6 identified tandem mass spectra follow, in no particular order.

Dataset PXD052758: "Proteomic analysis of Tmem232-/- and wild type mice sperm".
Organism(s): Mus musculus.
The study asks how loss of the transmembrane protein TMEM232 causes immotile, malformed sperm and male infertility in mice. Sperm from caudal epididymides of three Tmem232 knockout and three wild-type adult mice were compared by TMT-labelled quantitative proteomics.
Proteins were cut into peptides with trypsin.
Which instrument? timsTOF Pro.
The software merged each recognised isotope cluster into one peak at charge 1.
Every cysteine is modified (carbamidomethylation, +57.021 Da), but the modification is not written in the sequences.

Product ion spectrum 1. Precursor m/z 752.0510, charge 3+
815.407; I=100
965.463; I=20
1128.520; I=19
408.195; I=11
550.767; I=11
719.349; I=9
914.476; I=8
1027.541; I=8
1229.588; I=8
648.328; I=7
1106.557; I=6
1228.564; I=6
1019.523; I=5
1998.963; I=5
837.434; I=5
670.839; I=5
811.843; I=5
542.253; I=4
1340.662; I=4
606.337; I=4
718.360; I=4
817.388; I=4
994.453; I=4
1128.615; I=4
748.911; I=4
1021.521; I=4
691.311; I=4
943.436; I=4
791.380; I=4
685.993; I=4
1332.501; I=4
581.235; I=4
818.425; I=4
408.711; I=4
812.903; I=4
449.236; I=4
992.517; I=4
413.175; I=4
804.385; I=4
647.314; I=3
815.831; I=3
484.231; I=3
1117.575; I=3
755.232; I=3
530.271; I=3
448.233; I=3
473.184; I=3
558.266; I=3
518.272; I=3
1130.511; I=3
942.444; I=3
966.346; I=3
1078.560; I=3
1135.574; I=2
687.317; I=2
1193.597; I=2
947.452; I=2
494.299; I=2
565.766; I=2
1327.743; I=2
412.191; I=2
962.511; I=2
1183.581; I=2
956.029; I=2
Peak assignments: y4 518.272 | y5 647.314 | y6 718.360 | y7 815.407 | y8 914.476 | y9 1027.541 | b8 965.463 | b9 1128.520 | b11 1340.662 | b11++ 670.839 | b6-H2O 719.349 | b8-H2O 947.452 | internal-DELD 473.184
ID: EHLIDELDYVLVPAEAWNK
ID confidence: 90%
Not ruled out: none found
Mods: none
Cleavages seen: 8 of 18
Observed mass: 2253.131 Da

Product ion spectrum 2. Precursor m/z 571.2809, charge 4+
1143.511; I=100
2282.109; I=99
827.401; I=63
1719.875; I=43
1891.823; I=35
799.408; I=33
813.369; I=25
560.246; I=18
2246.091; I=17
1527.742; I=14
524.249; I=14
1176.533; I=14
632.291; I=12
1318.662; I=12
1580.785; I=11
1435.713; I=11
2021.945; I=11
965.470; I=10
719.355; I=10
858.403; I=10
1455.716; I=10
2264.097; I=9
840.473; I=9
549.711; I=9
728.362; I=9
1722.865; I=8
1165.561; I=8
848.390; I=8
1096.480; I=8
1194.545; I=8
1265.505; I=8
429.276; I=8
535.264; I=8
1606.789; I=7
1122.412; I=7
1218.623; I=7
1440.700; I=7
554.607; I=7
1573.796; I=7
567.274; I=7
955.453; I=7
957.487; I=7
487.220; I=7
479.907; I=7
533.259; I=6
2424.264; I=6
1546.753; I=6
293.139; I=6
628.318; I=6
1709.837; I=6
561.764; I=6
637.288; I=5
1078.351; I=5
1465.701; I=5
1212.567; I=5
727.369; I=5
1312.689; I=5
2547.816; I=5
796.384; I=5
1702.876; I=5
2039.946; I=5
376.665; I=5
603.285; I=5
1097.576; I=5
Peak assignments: y4 429.276 | y11 1318.662 | y12 1455.716 | y12++ 728.362 | y15 1722.865 | b4 560.246 | b7 827.401 | b9++ 533.259 | b10 1194.545 | b12 1435.713 | y8-H2O 957.487 | y12-H2O++ 719.355 | b9-H2O++ 524.249 | b10-H2O 1176.533 | b13-H2O 1546.753 | b17-NH3 2021.945 | a7 799.408 | p 2282.109
ID: (pyro)-QRYEAPVHTEIKECEGKPK
ID confidence: 90%
Not ruled out: none found
Mods: cyclisation to pyroglutamate on the N-terminus
Cleavages seen: 7 of 18
Observed mass: 2281.094 Da

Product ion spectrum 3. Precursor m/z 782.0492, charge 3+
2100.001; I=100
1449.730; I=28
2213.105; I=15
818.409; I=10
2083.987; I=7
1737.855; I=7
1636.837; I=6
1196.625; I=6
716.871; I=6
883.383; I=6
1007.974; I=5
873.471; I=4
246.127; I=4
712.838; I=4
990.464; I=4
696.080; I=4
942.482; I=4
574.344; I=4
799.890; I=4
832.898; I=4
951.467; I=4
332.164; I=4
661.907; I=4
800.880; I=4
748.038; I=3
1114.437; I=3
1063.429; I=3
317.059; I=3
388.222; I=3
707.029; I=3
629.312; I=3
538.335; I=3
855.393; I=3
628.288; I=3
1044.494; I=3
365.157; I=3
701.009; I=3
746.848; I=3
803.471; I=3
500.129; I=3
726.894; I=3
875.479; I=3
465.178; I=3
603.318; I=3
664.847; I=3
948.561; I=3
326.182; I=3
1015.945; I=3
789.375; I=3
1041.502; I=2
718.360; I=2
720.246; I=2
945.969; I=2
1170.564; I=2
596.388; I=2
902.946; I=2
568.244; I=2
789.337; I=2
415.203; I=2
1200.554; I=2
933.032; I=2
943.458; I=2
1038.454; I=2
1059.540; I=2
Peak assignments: y5 574.344 | y8 873.471 | y13 1449.730 | y14++ 818.409 | y16++ 942.482 | y18 2100.001 | y19 2213.105 | b3 332.164 | y18-H2O++ 1041.502
ID: MISEFTWPNHDLPSDKEAVK
ID confidence: 90%
Not ruled out: none found
Mods: none
Cleavages seen: 8 of 19
Observed mass: 2343.126 Da

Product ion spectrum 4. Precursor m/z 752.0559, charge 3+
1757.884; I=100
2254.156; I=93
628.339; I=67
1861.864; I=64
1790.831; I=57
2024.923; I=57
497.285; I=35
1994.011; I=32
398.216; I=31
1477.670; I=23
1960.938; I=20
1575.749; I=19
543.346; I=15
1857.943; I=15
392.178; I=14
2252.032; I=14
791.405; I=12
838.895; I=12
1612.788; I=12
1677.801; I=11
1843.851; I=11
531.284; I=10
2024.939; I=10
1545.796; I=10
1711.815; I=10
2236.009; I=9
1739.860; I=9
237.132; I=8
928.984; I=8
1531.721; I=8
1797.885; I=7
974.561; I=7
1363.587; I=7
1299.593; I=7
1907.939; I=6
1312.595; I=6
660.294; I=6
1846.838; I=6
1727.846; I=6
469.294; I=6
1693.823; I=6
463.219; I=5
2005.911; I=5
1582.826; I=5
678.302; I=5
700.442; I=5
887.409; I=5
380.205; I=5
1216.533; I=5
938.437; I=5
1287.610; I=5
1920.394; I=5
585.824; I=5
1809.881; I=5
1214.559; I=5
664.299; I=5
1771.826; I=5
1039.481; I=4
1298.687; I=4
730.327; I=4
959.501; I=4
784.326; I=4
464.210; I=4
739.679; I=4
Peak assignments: y5 543.346 | y9 974.561 | y14 1545.796 | y16 1757.884 | y17++ 928.984 | y18 1994.011 | b3 398.216 | b4 497.285 | b15 1711.815 | b17 1907.939 | y16-H2O 1739.860 | b3-H2O 380.205 | b15-H2O 1693.823 | p 2254.156
ID: FLHVPDTFEGHFQGVPVISK
ID confidence: 90%
Not ruled out: none found
Mods: none
Cleavages seen: 7 of 19
Observed mass: 2253.146 Da

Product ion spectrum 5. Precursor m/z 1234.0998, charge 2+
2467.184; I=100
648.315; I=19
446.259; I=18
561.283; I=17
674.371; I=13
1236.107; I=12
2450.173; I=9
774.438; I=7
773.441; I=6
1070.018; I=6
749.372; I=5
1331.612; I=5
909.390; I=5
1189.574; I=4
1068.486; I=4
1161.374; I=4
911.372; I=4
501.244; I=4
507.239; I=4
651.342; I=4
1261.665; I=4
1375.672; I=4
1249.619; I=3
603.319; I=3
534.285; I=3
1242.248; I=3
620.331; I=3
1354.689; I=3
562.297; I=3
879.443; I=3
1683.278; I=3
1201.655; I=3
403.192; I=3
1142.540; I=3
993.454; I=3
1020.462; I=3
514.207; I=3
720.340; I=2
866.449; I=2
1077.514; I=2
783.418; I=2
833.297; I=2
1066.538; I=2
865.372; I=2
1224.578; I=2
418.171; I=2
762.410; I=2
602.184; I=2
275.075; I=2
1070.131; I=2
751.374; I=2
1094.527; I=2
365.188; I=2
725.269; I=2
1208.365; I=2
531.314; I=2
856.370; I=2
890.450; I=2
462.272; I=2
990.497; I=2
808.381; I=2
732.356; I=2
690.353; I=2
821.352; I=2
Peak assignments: y4 446.259 | y5 561.283 | y6 674.371 | y7 773.441 | y20++ 1068.486 | b6 648.315 | b7 749.372 | b8 909.390 | y22-H2O++ 1189.574 | p 2467.184 | internal-CGVT 418.171
ID: ALFCGVTCALDSDGNLVLDPTTK
ID confidence: 90%
Not ruled out: none found
Mods: only the fixed ones
Cleavages seen: 8 of 22
Observed mass: 2466.185 Da

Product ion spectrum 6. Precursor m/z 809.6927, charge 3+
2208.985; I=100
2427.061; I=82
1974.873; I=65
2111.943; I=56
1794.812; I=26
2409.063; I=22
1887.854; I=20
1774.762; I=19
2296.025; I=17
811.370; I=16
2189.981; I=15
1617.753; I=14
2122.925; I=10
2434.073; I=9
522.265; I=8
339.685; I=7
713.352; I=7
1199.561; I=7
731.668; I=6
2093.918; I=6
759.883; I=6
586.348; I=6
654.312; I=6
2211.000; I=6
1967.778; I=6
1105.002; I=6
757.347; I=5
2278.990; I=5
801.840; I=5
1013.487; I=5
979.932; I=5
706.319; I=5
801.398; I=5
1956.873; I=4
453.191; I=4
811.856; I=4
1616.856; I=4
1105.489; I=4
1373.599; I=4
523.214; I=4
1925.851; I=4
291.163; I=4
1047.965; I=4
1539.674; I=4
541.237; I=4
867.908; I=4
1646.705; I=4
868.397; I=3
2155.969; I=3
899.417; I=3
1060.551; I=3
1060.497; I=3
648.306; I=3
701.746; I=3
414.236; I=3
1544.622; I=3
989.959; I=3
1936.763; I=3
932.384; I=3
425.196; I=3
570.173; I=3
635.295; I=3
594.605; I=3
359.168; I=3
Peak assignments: y4 522.265 | y5++ 339.685 | y12++ 757.347 | y14 1774.762 | y15 1887.854 | y16 1974.873 | y17 2111.943 | y18 2208.985 | y18++ 1105.002 | y19 2296.025 | b4 453.191 | y16-H2O 1956.873 | y17-H2O 2093.918 | y17-NH3++ 1047.965 | y19-NH3 2278.990 | b6-H2O 635.295 | a4 425.196 | p 2427.061
ID: MSPHSLTCVTSSCWDRPYSR
ID confidence: 90%
Not ruled out: none found
Mods: only the fixed ones
Cleavages seen: 9 of 19
Observed mass: 2426.056 Da